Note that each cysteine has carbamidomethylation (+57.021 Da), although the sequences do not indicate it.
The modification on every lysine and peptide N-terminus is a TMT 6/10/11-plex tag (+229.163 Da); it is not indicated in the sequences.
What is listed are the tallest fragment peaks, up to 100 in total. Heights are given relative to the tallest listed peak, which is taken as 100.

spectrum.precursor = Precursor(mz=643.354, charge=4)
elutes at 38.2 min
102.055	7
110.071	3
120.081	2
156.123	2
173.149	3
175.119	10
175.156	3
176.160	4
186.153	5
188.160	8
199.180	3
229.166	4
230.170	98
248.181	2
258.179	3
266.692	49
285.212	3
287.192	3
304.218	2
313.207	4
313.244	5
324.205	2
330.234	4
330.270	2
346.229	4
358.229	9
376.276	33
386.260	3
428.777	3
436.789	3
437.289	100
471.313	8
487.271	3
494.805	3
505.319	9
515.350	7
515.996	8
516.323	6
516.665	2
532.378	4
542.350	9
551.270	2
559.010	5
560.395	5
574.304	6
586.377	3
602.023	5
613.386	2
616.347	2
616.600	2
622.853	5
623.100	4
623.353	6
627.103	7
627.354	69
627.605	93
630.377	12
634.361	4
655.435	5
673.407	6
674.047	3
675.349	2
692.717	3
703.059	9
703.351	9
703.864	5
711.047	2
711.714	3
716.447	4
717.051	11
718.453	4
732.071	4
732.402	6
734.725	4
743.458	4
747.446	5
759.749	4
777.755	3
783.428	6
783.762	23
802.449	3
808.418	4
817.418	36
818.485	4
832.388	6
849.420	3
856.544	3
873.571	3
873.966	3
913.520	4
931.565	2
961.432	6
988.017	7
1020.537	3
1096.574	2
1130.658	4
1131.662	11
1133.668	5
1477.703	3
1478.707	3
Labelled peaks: 102.06 [imm(E)] | 230.17 [whole tag] | 258.18 [y2-NH3(2+)] | 266.69 [y2(2+)] | 324.21 [y3(2+)] | 376.28 [y1] | 428.78 [y5-NH3(2+)] | 437.29 [y5(2+)] | 487.27 [b3-CH4SO] | 494.81 [y6(2+)] | 515.35 [y2-NH3] | 516.00 [y9(3+)] | 532.38 [y2] | 551.27 [b3] | 559.01 [y10(3+)] | 574.30 [b4-CH4SO] | 586.38 [internal-KID] | 602.02 [y11(3+)] | 627.35 [precursor-CH4SO(4+)] | 627.61 [precursor-CH4SO(4+) 13C] | 630.38 [y3-NH3] | 673.41 [internal-SKID] | 674.05 [y13(3+)] | 703.06 [y14(3+)] | 703.35 [b5-CH4SO] | 732.07 [y15(3+)] | 732.40 [y15(3+) 13C] | 743.46 [y4-NH3] | 832.39 [b6-CH4SO] | 849.42 [b11(2+)] | 856.54 [y5-NH3] | 873.57 [y5] | 961.43 [b7-CH4SO]
Best candidate: M(+15.99)SSSEEESKIDLLDRK (secure, 99%)
Formula: C100[13C]12H191N24[15N]3O38S
Calculated mass: 2569.3878 Da
Explained intensity: 63%
Bond coverage: 11 of 15
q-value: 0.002
Taxon: Mus musculus
Neutral mass: 2569.387 Da
Order not fixed by the main ion series: S4-E5, S8-I10

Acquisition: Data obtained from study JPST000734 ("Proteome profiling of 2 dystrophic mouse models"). Sample source (organism): Mus musculus. Proteome profiling of tibialis anterior muscle from wild-type C57BL/6 mice and two dystrophin-deficient Duchenne muscular dystrophy models (mdx and mdx52) at three ages, with three mice per group. Each age was analysed as one TMT10 set containing all three genotypes, then fractionated by peptide isoelectric focusing. Sample conditions: strain: C57BL/6 background; material: tibialis anterior muscle; health: mixed: healthy and Duchenne muscular dystrophy models; multiplexed genotypes: wild type, mdx, mdx52 (3 mice each); fraction: IEF fraction 55. The peptides come from proteins digested with trypsin. Tandem mass spectra were obtained on Q Exactive by means of HCD fragmentation.